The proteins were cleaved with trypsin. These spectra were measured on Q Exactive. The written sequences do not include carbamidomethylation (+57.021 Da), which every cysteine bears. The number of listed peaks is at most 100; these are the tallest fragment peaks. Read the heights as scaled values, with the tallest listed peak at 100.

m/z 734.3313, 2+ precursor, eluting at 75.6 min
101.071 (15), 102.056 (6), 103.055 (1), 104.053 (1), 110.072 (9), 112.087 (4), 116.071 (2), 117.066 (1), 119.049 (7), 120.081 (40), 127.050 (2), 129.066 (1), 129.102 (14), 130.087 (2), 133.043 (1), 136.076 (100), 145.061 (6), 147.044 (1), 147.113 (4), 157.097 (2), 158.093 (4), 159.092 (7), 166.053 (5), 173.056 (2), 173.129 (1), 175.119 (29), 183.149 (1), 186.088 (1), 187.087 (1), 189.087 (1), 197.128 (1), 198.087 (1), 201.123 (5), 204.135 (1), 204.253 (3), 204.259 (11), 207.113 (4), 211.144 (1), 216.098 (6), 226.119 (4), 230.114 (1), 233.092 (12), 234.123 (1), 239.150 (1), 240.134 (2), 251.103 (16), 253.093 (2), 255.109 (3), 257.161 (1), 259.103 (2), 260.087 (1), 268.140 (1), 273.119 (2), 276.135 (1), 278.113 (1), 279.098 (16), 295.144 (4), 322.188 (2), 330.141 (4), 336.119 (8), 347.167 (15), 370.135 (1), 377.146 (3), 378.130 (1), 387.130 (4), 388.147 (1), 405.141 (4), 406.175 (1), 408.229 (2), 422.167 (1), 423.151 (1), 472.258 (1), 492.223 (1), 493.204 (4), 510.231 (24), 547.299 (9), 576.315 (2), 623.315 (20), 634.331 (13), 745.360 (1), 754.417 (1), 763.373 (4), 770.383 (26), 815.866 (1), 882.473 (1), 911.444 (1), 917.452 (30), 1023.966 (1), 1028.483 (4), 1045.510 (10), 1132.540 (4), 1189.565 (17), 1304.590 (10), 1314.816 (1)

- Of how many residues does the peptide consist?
  The peptide is 12 residues long.

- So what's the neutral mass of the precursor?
  First m/z − 1.00728, then × 2: 1466.648 Da.

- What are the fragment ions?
  175.119 is y1, 347.167 is y3, 510.231 is y4, 623.315 is y5, 770.383 is y6, 917.452 is y7, 1045.510 is y8, 1132.540 is y9, 1189.565 is y10, 1304.590 is y11, 279.098 is b2, 336.119 is b3, 423.151 is b4, 158.093 is y1-NH3, 273.119 is y2-NH3, 330.141 is y3-NH3, 492.223 is y4-H2O, 493.204 is y4-NH3, 1028.483 is y8-NH3, 405.141 is b4-H2O, 251.103 is a2, 117.066 is internal GS-CO, 127.050 is internal GS-H2O, 145.061 is internal GS, 173.056 is internal DG, 198.087 is internal SQ-H2O, 216.098 is internal SQ, 260.087 is internal DGS, 276.135 is internal QF, 295.144 is internal FF, 388.147 is internal DGSQ, 408.229 is internal FFL, 101.071 is immonium Q, 112.087 is immonium R-NH3, 120.081 is immonium F, 136.076 is immonium Y

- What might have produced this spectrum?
  YDGSQFFLYGDR (0.99)

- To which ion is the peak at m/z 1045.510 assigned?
  Assignment for m/z 1045.510: y8, i.e. the last 8 residues (QFFLYGDR), charge 1+.

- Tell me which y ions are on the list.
  y1, y3, y4, y5, y6, y7, y8, y9, y10 and y11.